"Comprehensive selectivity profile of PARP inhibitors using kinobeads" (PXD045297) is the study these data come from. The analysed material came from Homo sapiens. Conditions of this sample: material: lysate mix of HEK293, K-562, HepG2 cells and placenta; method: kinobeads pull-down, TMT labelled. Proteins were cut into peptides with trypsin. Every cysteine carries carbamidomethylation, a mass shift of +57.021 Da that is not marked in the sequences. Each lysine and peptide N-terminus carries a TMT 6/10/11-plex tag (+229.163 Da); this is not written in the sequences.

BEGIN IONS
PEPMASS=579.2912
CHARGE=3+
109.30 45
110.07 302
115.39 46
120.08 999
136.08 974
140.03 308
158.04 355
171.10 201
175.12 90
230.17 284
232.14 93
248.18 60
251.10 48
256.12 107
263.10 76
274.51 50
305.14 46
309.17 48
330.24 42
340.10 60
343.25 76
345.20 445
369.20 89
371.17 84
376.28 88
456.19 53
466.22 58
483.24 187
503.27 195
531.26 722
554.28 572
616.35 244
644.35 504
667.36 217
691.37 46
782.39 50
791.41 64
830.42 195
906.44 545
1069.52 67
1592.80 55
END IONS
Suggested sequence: N[+0.9840]GEIFDYLANHGR
P(correct): 0.99
Modifications: deamidation on N1
Molecular formula: C74[13C]4H115N20[15N]O24
Monoisotopic mass: 1734.8528 Da
Protein match: Serine/threonine-protein kinase SIK2 (SIK2, Q9H0K1)
Location: 101-113
Stretches of unproven order: G2-E3
Interpreted peaks:
110.07  immonium H
120.08  immonium F
136.08  immonium Y
175.12  y1
230.17  whole tag
232.14  y2
263.10  FD internal
345.20  b1
369.20  y3
466.22  y4-NH3
483.24  y4
503.27  a3
531.26  b3
554.28  y5
616.35  a4
644.35  b4
667.36  y6
791.41  b5
830.42  y7
906.44  b6